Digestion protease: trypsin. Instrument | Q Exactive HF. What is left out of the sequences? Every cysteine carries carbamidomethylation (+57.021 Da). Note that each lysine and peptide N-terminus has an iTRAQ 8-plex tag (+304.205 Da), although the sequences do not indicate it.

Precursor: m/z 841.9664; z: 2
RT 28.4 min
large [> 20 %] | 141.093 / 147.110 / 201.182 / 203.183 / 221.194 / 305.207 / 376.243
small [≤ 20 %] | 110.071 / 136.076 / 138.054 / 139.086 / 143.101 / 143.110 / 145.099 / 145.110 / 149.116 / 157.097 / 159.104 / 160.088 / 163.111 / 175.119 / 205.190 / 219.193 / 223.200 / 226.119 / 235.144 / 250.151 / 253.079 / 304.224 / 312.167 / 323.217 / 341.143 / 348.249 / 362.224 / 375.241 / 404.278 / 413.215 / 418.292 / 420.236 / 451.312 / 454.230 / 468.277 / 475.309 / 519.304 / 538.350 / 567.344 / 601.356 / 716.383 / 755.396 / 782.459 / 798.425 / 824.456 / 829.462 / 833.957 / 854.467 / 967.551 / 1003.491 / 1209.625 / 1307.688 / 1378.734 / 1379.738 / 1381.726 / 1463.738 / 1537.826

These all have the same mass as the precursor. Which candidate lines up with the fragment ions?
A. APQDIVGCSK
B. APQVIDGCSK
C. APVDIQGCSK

A
A count of matched b and y ions gives 10 for A, 6 for B and 5 for C.

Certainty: high
Annotation: 451.31: y1, 538.35: y2, 755.40: y4, 854.47: y5, 967.55: y6, 1307.69: y9, 376.24: b1, 601.36: b3, 716.38: b4, 829.46: b5, 348.25: a1, 341.14: internal-PQD, 454.23: internal-PQDI